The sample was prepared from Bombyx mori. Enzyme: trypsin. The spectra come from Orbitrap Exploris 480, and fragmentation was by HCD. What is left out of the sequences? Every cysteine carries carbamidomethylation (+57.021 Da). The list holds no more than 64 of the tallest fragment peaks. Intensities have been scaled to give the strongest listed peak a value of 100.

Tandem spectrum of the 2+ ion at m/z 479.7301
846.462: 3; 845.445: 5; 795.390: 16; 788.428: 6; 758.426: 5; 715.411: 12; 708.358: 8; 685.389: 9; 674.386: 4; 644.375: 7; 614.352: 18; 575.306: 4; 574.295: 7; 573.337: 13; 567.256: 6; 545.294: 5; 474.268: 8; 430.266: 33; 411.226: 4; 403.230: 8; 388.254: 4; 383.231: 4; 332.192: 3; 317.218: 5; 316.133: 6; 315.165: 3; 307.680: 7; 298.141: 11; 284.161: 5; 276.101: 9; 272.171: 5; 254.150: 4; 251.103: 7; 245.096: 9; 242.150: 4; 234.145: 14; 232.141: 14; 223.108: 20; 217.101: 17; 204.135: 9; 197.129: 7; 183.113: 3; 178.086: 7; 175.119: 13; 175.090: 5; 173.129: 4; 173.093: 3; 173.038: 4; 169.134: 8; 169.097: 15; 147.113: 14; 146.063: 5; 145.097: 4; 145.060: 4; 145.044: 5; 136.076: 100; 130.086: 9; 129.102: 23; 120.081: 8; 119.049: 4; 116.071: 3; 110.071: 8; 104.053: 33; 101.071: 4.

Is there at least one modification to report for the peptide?
No reportable modification.

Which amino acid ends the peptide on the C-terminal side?
That is lysine (K).

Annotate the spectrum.
y1-H2O 129.102 | y1-NH3 130.086 | imm Y 136.076 | y1 147.113 | a2 223.108 | y2 234.145 | b2 251.103 | int. PVS 284.161 | y4 430.266 | y5 545.294 | y6 708.358 | y7 795.390

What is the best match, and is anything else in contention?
{"YSYDPVSK": "very high"}

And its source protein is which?
MHD domain-containing protein (101740461, A0A8R1WKY8), residues 328 to 335 (not unique: other genes encoding it, 1).